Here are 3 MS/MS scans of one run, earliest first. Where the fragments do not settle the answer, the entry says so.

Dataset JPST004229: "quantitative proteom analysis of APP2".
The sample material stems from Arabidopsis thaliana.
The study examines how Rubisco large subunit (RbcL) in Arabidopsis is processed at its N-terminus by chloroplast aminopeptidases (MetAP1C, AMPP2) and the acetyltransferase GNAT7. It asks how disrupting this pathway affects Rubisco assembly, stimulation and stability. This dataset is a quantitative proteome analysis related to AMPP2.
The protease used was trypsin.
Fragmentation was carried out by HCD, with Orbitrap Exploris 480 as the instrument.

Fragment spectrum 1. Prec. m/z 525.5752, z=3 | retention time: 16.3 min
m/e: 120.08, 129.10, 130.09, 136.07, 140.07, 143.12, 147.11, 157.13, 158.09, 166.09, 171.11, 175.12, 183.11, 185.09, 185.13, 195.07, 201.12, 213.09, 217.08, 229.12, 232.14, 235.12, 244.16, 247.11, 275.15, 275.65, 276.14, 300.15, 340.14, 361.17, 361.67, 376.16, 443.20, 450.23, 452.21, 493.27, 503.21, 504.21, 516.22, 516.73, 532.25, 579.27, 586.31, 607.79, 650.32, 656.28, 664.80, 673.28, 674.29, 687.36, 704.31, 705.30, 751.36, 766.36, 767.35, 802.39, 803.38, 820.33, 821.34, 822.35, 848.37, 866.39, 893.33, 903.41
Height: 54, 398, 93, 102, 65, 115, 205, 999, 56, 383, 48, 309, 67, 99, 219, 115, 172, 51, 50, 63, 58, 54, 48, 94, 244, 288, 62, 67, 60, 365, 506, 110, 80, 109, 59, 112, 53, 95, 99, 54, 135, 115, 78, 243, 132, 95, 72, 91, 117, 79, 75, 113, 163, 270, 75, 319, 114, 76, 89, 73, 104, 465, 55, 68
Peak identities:
- 175.12: y(1)
- 232.14: y(2)
- 532.25: y(6)
- 766.36: y(8)
- 903.41: y(9)
- 452.21: y(9)(2+)
- 607.79: y(12)(2+)
- 664.80: y(13)(2+)
- 247.11: b(2)
- 158.09: y(1)-NH3
- 443.20: y(9)-H2O(2+)
- 656.28: y(13)-NH3(2+)
- 183.11: b(2)-CH4SO
- 493.27: b(5)-CH4SO
Likeliest peptide: VM(ox)NPVDHPHGGGEGR
Confidence: confident
Modifications: oxidation on M2 | Error: -1.1 ppm | Residues the ladder does not order: V1-M2, P4-D6, P8-H9, G10-E13

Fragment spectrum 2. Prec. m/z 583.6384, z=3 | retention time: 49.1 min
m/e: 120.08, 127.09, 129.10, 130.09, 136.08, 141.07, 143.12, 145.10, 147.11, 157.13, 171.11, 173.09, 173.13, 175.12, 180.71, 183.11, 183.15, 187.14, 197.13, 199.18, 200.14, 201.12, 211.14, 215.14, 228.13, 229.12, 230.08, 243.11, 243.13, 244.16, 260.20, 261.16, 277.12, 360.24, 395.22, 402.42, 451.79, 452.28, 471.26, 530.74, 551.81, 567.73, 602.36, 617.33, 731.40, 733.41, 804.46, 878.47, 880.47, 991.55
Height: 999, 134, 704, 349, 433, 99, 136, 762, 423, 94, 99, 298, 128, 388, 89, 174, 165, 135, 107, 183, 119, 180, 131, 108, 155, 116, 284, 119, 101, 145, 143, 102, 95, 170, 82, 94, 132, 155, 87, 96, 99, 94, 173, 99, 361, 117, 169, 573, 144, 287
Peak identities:
- 175.12: y(1)
- 360.24: y(3)
- 602.36: y(5)
- 731.40: y(6)
- 878.47: y(7)
- 991.55: y(8)
- 617.33: y(10)(2+)
- 173.09: b(2)
- 551.81: y(9)-NH3(2+)
- 145.10: a(2)
- 120.08: imm. F
Likeliest peptide: TADNINQLFEEIGKR via the M+1 peak
Confidence: confident
Modifications: none | Residues the ladder does not order: T1-A2, D3-I5, N6-Q7, E11-I12, G13-K14

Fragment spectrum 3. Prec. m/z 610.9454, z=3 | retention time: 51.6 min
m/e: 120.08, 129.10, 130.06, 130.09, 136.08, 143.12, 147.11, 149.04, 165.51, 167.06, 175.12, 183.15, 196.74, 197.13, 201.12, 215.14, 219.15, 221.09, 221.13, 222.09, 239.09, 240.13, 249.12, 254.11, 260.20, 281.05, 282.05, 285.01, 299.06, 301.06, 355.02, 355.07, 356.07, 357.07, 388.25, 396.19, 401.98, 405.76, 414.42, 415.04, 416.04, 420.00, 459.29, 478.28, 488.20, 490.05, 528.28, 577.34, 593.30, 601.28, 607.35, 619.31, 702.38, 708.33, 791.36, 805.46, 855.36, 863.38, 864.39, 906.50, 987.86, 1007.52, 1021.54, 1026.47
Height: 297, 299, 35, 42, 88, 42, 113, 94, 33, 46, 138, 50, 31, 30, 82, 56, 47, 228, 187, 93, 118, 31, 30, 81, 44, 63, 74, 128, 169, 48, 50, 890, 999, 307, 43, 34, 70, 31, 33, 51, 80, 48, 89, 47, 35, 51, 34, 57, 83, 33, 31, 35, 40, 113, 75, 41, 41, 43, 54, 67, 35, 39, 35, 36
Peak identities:
- 175.12: y(1)
- 478.28: y(3)
- 593.30: y(4)
- 708.33: y(5)
- 855.36: y(6)
- 488.20: b(4)
- 601.28: b(5)
- 863.38: b(7)
- 791.36: y(6)-CH4SO
- 120.08: imm. F
Likeliest peptide: DEKDLFDIM(ox)DDW(kyn)LR
Confidence: possible